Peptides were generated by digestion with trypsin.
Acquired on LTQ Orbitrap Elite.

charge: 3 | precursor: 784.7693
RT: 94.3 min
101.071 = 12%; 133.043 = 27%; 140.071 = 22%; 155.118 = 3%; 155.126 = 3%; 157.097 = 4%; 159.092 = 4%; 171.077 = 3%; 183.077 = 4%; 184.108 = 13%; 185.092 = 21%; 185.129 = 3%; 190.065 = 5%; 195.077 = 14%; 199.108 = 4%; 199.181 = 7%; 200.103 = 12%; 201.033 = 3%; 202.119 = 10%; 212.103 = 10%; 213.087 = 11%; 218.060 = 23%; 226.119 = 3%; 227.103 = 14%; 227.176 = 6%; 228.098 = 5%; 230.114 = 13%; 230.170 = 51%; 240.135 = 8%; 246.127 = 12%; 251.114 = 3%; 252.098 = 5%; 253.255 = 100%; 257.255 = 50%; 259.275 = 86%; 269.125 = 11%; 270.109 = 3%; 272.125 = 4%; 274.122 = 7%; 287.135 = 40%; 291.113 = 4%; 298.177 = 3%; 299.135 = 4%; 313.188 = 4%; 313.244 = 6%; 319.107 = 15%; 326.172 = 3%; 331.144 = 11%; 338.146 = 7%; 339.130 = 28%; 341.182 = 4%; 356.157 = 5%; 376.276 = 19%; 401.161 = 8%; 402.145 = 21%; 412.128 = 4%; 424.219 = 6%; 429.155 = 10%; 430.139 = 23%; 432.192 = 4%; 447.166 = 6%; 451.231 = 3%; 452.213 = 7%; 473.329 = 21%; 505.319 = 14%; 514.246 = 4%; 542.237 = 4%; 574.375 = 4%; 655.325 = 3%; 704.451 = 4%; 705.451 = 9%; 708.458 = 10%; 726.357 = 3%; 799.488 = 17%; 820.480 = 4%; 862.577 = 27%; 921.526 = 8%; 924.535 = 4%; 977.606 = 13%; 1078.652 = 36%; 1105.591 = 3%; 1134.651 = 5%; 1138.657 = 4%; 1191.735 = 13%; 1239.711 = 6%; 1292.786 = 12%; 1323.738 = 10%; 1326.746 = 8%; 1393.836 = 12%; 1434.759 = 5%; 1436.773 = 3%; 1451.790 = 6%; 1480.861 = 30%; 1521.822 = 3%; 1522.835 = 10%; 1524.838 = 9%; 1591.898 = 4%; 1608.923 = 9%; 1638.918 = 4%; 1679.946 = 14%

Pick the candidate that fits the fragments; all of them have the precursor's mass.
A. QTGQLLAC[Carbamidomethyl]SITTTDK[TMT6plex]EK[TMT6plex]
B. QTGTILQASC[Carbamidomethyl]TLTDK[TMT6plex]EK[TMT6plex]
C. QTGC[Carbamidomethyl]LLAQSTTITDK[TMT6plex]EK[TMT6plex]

Option C.

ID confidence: firm
Labelled peaks: 376.276 = y1, 505.319 = y2, 862.577 = y3, 977.606 = y4, 1078.652 = y5, 1191.735 = y6, 1292.786 = y7, 1393.836 = y8, 1480.861 = y9, 1608.923 = y10, 1679.946 = y11, 230.114 = b2, 287.135 = b3, 447.166 = b4, 1591.898 = y10-NH3, 212.103 = b2-H2O, 213.087 = b2-NH3, 269.125 = b3-H2O, 270.109 = b3-NH3, 429.155 = b4-H2O, 430.139 = b4-NH3, 542.237 = b5-H2O, 655.325 = b6-H2O, 726.357 = b7-H2O, 101.071 = a1, 202.119 = a2, 313.188 = internal LAQ, 319.107 = internal TGC[Carbamidomethyl], 331.144 = internal GC[Carbamidomethyl]L, 432.192 = internal TGC[Carbamidomethyl]L, 133.043 = imm C(cam), 230.170 = intact tag